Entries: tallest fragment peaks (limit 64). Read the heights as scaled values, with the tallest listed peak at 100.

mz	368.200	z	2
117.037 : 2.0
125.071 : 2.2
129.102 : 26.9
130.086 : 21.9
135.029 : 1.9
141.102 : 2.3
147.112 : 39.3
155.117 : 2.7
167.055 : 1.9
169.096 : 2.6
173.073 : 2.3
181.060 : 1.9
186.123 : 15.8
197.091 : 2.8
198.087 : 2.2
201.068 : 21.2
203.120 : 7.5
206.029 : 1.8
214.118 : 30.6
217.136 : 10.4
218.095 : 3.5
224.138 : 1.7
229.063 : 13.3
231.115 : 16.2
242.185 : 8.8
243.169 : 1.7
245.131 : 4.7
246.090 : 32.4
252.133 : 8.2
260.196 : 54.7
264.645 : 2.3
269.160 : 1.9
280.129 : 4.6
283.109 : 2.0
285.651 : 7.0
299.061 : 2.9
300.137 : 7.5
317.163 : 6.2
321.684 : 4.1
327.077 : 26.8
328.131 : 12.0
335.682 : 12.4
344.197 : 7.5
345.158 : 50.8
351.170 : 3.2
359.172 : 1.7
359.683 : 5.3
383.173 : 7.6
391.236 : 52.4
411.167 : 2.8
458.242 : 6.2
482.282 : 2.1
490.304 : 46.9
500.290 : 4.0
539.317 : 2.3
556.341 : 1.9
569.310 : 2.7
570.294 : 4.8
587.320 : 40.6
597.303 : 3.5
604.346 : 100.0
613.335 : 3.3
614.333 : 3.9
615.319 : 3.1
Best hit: MNVMLK
Probability correct: 90%
Molecular formula: C31H58N8O8S2
Bond coverage: 5 of 5
Stretches of unproven order: none
Identified fragments: 147.112 [y1], 260.196 [y2], 391.236 [y3], 490.304 [y4], 604.346 [y5], 246.090 [b2], 345.158 [b3], 129.102 [y1-H2O], 130.086 [y1-NH3], 242.185 [y2-H2O], 243.169 [y2-NH3], 587.320 [y5-NH3], 229.063 [b2-NH3], 328.131 [b3-NH3], 218.095 [a2], 317.163 [a3], 359.683 [parent-NH3^2], 186.123 [internal NV-CO], 203.120 [internal VM-CO], 214.118 [internal NV], 217.136 [internal ML-CO], 231.115 [internal VM], 245.131 [internal ML], 344.197 [internal VML], 458.242 [internal NVML]

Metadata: Sample: Homo sapiens. Fragmentation method: HCD.